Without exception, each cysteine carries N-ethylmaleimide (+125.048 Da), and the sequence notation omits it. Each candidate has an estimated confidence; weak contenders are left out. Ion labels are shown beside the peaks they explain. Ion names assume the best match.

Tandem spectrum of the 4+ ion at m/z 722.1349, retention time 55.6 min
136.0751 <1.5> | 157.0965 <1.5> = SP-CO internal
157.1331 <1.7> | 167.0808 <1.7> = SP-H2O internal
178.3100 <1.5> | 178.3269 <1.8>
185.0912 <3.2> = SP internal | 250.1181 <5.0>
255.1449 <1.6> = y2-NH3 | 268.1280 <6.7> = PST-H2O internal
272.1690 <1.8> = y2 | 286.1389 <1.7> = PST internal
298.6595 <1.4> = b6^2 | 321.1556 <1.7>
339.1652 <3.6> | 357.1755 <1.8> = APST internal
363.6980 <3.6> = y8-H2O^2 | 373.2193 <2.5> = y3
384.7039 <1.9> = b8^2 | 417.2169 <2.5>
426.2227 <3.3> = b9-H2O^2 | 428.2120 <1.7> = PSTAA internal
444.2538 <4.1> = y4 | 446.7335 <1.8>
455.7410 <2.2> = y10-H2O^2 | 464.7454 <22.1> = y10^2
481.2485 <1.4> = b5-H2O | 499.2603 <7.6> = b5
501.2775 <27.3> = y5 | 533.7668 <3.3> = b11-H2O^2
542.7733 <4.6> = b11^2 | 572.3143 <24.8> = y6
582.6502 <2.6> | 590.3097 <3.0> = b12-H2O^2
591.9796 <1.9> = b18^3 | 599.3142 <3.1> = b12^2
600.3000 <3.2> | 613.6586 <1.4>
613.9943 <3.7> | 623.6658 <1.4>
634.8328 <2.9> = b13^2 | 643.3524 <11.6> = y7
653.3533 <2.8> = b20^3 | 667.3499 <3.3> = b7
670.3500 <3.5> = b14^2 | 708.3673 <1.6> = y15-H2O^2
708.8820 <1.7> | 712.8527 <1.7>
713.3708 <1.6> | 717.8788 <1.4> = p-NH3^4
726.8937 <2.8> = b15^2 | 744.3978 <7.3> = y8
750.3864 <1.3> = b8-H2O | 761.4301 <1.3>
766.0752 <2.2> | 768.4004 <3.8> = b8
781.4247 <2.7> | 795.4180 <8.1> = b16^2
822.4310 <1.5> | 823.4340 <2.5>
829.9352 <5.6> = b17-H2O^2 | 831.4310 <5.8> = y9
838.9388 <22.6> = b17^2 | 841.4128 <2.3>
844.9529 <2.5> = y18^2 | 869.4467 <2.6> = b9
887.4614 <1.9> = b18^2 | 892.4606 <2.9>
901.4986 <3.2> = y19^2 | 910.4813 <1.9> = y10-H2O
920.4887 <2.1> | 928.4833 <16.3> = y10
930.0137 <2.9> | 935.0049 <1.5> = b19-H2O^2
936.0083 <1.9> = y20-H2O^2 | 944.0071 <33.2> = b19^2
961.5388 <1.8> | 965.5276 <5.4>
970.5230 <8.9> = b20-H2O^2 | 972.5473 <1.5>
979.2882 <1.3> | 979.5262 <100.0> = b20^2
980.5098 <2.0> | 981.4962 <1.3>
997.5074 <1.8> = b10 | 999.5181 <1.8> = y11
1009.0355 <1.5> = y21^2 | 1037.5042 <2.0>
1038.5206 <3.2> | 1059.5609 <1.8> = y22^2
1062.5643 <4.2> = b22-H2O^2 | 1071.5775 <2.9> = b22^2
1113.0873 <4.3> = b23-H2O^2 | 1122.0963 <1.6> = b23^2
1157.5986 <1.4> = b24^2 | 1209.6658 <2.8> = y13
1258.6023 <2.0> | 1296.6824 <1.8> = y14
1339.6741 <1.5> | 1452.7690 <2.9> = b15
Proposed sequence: SRSPAPATTQSLAALHSPLAPSTAAGATPR
Match probability: 0.99
Competing matches: none
Modifications: none
Molecular formula: C123H205N39O41
Precursor error: -1.7 ppm
Share of listed intensity explained: 84%
Bonds covered: 24 of 29
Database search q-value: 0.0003
Protein match: FGENESH: predicted gene_6.413 protein (FGENESH: predicted gene_6.413, A0A0K3CGG2)
Protein positions: 67-96
Taxon: Rhodotorula toruloides
Residues whose order the peaks leave open: S1-A5, P29-R30

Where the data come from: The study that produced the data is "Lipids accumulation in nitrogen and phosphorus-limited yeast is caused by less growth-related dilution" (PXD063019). Organisms in this study: Yarrowia lipolytica and Rhodotorula toruloides. Experimental condition: strain: IFO0880; material: cells; method: label-free data-dependent acquisition, Orbitrap Fusion Lumos. Digestion enzyme: trypsin. The spectra were recorded with HCD fragmentation.